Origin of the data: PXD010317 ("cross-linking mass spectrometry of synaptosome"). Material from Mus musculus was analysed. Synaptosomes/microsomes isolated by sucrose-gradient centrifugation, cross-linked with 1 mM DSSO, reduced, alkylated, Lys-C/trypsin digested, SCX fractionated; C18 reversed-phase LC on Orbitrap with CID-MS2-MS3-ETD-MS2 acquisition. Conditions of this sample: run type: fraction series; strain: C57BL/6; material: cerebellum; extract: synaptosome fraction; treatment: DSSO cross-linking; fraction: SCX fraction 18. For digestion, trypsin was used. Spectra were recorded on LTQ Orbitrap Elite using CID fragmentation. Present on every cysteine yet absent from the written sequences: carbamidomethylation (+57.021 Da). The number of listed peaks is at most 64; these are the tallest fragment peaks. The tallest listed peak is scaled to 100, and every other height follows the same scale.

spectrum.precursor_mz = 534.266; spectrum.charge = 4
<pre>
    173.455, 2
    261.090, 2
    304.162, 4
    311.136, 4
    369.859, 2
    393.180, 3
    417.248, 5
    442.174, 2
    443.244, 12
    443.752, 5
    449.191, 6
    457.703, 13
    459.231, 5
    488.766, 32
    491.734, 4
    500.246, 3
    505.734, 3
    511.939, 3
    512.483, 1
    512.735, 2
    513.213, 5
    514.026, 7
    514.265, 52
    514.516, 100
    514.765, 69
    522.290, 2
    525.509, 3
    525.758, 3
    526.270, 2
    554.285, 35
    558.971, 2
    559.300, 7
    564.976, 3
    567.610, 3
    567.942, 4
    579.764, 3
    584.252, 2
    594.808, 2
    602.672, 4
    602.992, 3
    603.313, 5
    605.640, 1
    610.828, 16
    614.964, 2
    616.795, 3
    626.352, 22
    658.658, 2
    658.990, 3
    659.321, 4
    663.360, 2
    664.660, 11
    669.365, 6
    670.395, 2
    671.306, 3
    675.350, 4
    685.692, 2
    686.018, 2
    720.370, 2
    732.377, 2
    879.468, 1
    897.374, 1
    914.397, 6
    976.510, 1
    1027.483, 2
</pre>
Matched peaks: 417.248 is y(4), 879.468 is y(8), 488.766 is y(9) 2+, 554.285 is y(10) 2+, 369.859 is y(10) 3+, 610.828 is y(11) 2+, 675.350 is y(12) 2+, 732.377 is y(13) 2+, 664.660 is y(17) 3+, 671.306 is b(6), 393.180 is b(7) 2+, 914.397 is b(8), 457.703 is b(8) 2+, 1027.483 is b(9), 579.764 is b(10) 2+, 897.374 is b(8)-NH3, 449.191 is b(8)-NH3 2+, 505.734 is b(9)-NH3 2+
Call: AANREENEIMPPDHLNGVK, probable, 90%
Modifications: none
Elemental formula: C89H144N28O31S
Theoretical neutral mass: 2133.0273 Da
Bonds covered: 8 of 18
Protein: 45 kDa calcium-binding protein (Sdf4, Q61112)
Position in protein: 47-65
Taxon: Mus musculus
Precursor neutral mass: 2133.035 Da